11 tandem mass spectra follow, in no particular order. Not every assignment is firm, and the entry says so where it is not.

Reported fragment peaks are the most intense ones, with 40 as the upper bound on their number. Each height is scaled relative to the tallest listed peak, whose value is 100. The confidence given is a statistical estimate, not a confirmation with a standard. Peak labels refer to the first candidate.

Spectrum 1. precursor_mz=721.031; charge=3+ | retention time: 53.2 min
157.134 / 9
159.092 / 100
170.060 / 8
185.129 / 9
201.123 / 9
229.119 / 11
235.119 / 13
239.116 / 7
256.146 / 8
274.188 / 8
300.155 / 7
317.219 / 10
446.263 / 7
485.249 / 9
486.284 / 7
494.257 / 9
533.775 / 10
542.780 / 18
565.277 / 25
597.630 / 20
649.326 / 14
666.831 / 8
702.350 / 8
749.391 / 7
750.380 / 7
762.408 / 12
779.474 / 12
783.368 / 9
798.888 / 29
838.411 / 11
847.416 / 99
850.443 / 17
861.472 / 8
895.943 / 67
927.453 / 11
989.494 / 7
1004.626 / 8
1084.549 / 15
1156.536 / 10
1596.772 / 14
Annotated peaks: y3+ +GIK (317.219) | y4+ +E (446.263) | y16+ (1596.772) | y16++ (798.888) | y17++ +P (847.416) | y18++ +P (895.943) | y18+++ (597.630) | b2+ +IA (185.129) | b10+ (1084.549) | y17-H2O++ (838.411) | a2+ (157.134) | internal EGI (300.155) | immonium W (159.092)
Proposed sequence: IAWPPPTELGSSGSALEEGIK, carrying a sodium ion in place of a proton (+21.982 Da) at an undetermined site
Confidence: toss-up

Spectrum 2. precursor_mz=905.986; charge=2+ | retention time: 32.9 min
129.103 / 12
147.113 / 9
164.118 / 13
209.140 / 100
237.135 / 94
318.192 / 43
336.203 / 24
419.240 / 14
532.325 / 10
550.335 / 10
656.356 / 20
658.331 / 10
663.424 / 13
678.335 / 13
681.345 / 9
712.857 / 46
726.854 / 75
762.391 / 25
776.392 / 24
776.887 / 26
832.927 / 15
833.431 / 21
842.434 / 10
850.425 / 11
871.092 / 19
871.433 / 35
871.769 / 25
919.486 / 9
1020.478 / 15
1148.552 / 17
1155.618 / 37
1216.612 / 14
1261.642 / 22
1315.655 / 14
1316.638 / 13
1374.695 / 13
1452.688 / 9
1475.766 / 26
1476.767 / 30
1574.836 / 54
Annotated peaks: y1+ +K (147.113) | y5+ (656.356) | y8+ +VQD(na) (1020.478) | y9+ +Q (1148.552) | y10+ +L (1261.642) | y11+ +L (1374.695) | y12+ +T (1475.766) | y13+ +V (1574.836) | b2+ +HV (237.135) | b3+ +V (336.203) | b5+ +TL (550.335) | b6+ +L (663.424) | b10+ (1155.618) | b11+ +C(cam) (1315.655) | b11++ (658.331) | b12+ +H (1452.688) | b12++ (726.854) | b13++ +V (776.392) | b14++ +L (832.927) | y1-H2O+ (129.103) | b3-H2O+ (318.192) | b4-H2O+ (419.240) | b5-H2O+ (532.325) | a2+ (209.140) | b13++ M+1 (776.887) | b14++ M+1 (833.431) | y12+ M+1 (1476.767)
Proposed sequence: HVVTLLQVQDC(cam)HVLK and a sodium ion in place of a proton (+21.982 Da), position not fixed by the fragments
Confidence: very likely
Species: Homo sapiens

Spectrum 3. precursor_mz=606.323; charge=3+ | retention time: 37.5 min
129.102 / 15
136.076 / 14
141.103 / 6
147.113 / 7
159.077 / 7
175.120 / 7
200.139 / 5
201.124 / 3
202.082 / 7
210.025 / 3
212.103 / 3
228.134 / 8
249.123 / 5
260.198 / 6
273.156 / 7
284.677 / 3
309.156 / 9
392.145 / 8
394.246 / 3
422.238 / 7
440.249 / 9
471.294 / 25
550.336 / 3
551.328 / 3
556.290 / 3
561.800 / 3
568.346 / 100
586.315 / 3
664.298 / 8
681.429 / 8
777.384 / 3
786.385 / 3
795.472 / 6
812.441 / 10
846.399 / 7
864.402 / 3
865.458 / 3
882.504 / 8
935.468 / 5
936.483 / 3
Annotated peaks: y1+ +K (147.113) | y2+ +L (260.198) | y4+ +PN (471.294) | y5+ +P (568.346) | y5++ (284.677) | y6+ +L (681.429) | y7+ +N (795.472) | y8+ +S (882.504) | y15++ (865.458) | b2+ +SK(cam) (273.156) | b5+ +FDE (664.298) | b6+ +L (777.384) | b7+ +S (864.402) | y1-H2O+ (129.102) | b7-H2O+ (846.399) | internal SA (159.077) | internal NL-CO (200.139) | internal LS (201.124) | internal SN (202.082) | internal PN (212.103) | internal NL (228.134) | internal PPN (309.156) | internal FDE (392.145) | internal NLPP (422.238)
Proposed sequence: SK(cam)FDELSASNLPPNLK
Confidence: toss-up
Lower-ranked matches: (cam)-SKFDELSASNLPPNLK - long shot

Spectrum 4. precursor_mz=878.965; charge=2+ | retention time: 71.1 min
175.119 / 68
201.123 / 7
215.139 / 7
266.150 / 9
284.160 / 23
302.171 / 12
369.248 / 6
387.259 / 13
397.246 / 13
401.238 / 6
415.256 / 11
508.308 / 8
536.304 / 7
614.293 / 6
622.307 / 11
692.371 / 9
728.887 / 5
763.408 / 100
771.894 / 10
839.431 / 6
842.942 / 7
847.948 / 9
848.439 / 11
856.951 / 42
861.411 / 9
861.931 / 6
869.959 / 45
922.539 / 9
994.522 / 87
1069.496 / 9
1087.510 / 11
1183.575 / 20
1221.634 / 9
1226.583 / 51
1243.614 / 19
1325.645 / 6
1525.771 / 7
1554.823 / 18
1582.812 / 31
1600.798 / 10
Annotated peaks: y1+ +R (175.119) | y5+ (692.371) | y6+ +A (763.408) | y10+ (1243.614) | y10++ (622.307) | y13++ +SLV (771.894) | b2+ +LT (215.139) | b3+ +S (302.171) | b4+ +L (415.256) | b9+ (994.522) | b14+ (1582.812) | y10-NH3+ (1226.583) | y11-NH3+ (1325.645) | y13-NH3+ (1525.771) | b3-H2O+ (284.160) | b4-H2O+ (397.246) | a4+ (387.259) | a14+ (1554.823) | prec-H2O++ (869.959) | internal SL (201.123) | internal TSLV (401.238)
Proposed sequence: LTSLVPFVDAFQLER, carrying a sodium ion in place of a proton (+21.982 Da) at an undetermined site
Confidence: very likely
Species: Homo sapiens

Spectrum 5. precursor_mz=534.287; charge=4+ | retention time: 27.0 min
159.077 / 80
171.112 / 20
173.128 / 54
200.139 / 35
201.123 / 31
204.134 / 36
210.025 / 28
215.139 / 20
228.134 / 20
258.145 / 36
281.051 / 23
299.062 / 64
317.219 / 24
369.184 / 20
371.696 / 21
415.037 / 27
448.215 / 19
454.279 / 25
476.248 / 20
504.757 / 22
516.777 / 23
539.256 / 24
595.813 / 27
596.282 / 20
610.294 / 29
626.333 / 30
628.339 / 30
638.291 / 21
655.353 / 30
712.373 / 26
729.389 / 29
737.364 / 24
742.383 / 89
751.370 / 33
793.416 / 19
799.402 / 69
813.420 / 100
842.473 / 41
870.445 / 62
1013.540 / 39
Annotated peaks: y2+ +GK (204.134) | y3+ +L (317.219) | y4+ +H (454.279) | y6+ +SN (655.353) | y7+ +S (742.383) | y7++ (371.696) | y8+ +A (813.420) | y10+ +SL (1013.540) | y17+++ (626.333) | b2+ +SA (159.077) | b3+ +V (258.145) | b8++ (448.215) | b9++ +L (504.757) | b11-H2O++ (595.813) | internal AV (171.112) | internal LS-CO (173.128) | internal LS (201.123)
Proposed sequence: SAVADKH(cam)ELLSLASSNHLGK
Confidence: long shot
Lower-ranked matches: SAVADK(cam)HELLSLASSNHLGK - long shot; SAVADKHE(cam)LLSLASSNHLGK - long shot; SAVAD(cam)KHELLSLASSNHLGK - long shot

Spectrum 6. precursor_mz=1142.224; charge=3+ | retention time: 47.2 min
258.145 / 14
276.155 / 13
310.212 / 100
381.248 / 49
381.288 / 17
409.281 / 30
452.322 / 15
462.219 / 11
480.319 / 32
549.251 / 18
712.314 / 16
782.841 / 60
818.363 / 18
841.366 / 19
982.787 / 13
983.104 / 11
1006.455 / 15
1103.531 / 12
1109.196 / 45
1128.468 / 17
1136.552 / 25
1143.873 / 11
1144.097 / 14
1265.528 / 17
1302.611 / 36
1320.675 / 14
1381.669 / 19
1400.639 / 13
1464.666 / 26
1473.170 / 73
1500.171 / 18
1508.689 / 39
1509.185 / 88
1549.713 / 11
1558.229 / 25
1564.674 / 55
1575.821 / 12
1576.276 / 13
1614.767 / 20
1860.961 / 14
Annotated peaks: y2+ +EK (276.155) | y4+ +GE (462.219) | y5+ +S (549.251) | y6+ +Y (712.314) | y9+ +TE(cam)E (1128.468) | y10+ +H (1265.528) | y13+ +PTT (1564.674) | y13++ (782.841) | y14++ +A (818.363) | y22++ (1302.611) | y25++ +PED (1473.170) | y26++ +A (1508.689) | y27++ +V (1558.229) | y28++ +L (1614.767) | y29+++ +P (1109.196) | b3+ +VPL (310.212) | b4+ +V (409.281) | b5+ +A (480.319) | b12+ (1320.675) | b17+ (1860.961) | y2-H2O+ (258.145) | y25-NH3++ (1464.666) | y26-NH3++ (1500.171) | y27-NH3++ (1549.713) | a4+ (381.288) | a5+ (452.322) | prec-NH3+++ (1136.552) | internal PLVA (381.248) | y26++ M+1 (1509.185)
Proposed sequence: VPLVAPEDLRDDIIENAPTTHTE(cam)EYSGEEK
Confidence: toss-up
Lower-ranked matches: VPLVAPEDLRDDIIENAPTTHTEE(cam)YSGEEK - long shot

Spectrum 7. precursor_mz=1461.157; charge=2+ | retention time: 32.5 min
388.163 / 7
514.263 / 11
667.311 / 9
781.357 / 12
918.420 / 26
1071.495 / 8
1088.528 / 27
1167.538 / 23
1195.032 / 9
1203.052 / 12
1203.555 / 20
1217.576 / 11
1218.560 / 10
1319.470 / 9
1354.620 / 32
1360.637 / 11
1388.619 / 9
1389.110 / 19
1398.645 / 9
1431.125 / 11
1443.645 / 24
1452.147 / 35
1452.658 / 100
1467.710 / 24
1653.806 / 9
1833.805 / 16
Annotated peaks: y4+ (514.263) | y5+ +H(ox) (667.311) | y6+ +N (781.357) | y7+ +H (918.420) | y9+ +GL (1088.528) | y10+ +E (1217.576) | y11+ +H (1354.620) | y12+ +L (1467.710) | y14+ +SV (1653.806) | y20++ (1167.538) | y21++ +A (1203.052) | y23++ +WE (1360.637) | b3+ +SNW (388.163) | b16+ (1833.805) | y9-NH3+ (1071.495) | prec-H2O++ (1452.147) | prec-NH3++ (1452.658) | y21++ M+1 (1203.555)
Proposed sequence: SNWEAGNTFTC(cam)SVLHEGLHNH(ox)HTEK
Confidence: likely
Lower-ranked matches: SNWEAGNTFTC(cam)SVLHEGLHNHH(ox)TEK - long shot

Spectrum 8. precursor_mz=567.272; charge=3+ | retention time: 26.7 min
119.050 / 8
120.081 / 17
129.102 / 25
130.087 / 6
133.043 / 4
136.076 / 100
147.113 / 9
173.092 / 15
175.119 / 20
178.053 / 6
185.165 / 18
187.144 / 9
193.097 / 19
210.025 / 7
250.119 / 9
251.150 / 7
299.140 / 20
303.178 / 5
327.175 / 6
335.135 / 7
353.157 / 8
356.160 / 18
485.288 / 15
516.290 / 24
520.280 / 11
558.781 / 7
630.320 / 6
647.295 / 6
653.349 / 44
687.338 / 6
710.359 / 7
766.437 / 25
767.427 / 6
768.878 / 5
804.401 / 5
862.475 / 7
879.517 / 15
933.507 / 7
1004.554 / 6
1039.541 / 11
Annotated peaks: none made
Proposed sequence: no reliable match

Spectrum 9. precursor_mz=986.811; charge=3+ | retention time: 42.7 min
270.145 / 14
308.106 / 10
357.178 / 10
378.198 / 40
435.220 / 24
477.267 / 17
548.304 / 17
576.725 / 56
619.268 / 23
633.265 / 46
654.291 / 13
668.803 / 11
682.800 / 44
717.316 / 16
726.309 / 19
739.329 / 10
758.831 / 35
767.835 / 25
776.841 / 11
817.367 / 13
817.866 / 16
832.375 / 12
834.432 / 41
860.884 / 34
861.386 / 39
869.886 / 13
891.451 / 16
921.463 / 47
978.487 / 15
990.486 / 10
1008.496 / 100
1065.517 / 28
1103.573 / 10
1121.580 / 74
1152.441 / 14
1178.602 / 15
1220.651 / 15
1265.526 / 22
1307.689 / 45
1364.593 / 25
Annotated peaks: y4+ (378.198) | y5+ +V (477.267) | y6+ +A (548.304) | y9+ +GTQ (834.432) | y10+ +S (921.463) | y11+ +S (1008.496) | y12+ +L (1121.580) | y13+ +V (1220.651) | y14+ +S (1307.689) | b2+ +FC(cam) (308.106) | b8+ (1152.441) | b8++ (576.725) | b9+ +I (1265.526) | b9++ (633.265) | b10+ +V (1364.593) | b10++ (682.800) | b11++ +S (726.309) | b12++ +T (776.841) | b14++ +VS (869.886) | y11-H2O+ (990.486) | y12-H2O+ (1103.573) | b11-H2O++ (717.316) | b12-H2O++ (767.835) | b13-H2O++ (817.367) | b13-NH3++ (817.866) | b14-H2O++ (860.884) | b14-H2O++ M+1 (861.386)
Proposed sequence: FC(cam)KYEH(cam)DDIVSTVSVLSSGTQAVSGSK
Confidence: long shot
Lower-ranked matches: FC(cam)K(cam)YEHDDIVSTVSVLSSGTQAVSGSK - long shot; FC(cam)KYE(cam)HDDIVSTVSVLSSGTQAVSGSK - long shot; FC(cam)KYEHDD(cam)IVSTVSVLSSGTQAVSGSK - long shot

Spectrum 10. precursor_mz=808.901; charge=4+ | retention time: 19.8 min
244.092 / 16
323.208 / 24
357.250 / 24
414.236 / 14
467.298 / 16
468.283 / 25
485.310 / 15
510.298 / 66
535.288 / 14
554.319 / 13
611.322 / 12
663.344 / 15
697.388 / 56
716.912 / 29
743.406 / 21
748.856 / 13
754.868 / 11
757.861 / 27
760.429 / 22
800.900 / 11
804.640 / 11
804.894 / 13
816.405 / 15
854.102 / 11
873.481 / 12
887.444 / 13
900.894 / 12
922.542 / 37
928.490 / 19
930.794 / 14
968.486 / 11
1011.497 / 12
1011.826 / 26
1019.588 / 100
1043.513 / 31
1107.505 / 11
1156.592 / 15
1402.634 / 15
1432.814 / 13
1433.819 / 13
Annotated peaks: y3+ +PLK (357.250) | y4+ +Q (485.310) | y6+ +PD (697.388) | y8+ +PK (922.542) | y9+ +P (1019.588) | y9++ (510.298) | y13+ (1432.814) | y13++ (716.912) | y14++ +S (760.429) | y23+++ (887.444) | y25+++ +NE (968.486) | y26+++ +E (1011.497) | b12+ (1402.634) | b15++ +C(pam)HS (900.894) | b19++ (1107.505) | y4-H2O+ (467.298) | y4-NH3+ (468.283) | prec-NH3++++ (804.640) | internal EN (244.092) | internal KPP (323.208) | internal PTSK (414.236) | internal PPKPD (535.288) | internal PPKPDQ (663.344) | prec-NH3++++ M+1 (804.894) | y26+++ M+1 (1011.826) | y13+ M+1 (1433.819)
Proposed sequence: SLENETLNKEEDC(pam)HSPTSKPPKPDQPLK
Confidence: long shot

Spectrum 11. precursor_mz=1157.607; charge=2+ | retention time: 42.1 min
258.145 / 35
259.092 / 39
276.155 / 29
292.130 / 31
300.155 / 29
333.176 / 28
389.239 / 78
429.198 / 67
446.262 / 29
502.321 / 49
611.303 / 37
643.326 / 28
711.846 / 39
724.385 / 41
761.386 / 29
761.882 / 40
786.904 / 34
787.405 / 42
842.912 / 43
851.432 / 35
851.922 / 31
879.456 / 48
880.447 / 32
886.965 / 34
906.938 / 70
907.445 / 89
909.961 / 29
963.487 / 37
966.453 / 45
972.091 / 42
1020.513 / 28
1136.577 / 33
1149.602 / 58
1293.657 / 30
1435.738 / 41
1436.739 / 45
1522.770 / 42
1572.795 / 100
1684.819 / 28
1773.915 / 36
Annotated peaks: y2+ +EK (276.155) | y3+ +L (389.239) | y4+ +I (502.321) | y9+ (1136.577) | y11+ +NK(cam) (1435.738) | y12+ +H (1572.795) | y12++ (786.904) | y14++ +TV (886.965) | b3+ +GLE (300.155) | b4+ +E (429.198) | b6+ +IT (643.326) | b8+ +VH (879.456) | b11+ +NK(cam)D (1293.657) | b12++ +E (711.846) | b13++ +V (761.386) | b14+ +Y (1684.819) | b14++ (842.912) | b15++ +Q (906.938) | b16++ +I (963.487) | y2-H2O+ (258.145) | b7-H2O+ (724.385) | internal EE (259.092) | internal YQ (292.130) | b13++ M+1 (761.882) | y12++ M+1 (787.405) | b15++ M+1 (907.445) | y11+ M+1 (1436.739)
Proposed sequence: GLEEITVHNK(cam)DEVYQILEK
Confidence: likely

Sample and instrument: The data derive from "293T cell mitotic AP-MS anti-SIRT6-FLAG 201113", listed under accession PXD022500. The sample was taken from Homo sapiens. Paclitaxel-arrested 293T cells lysed, anti-FLAG immunoprecipitation, SDS-PAGE, in-gel tryptic digestion; nano-LC C18 120 min gradient, Q Exactive HF-X DDA, ion trap CID MS/MS; Sequest HT/Proteome Discoverer and SAINT scoring. The sample: strain: HEK293T; material: cells; treatment: paclitaxel (mitotic arrest); time: mitosis; medium: DMEM with 10% fetal bovine serum; extract: anti-FLAG immunoprecipitation, in-gel digest. Proteolysis: trypsin. The experiment used HCD for fragmentation.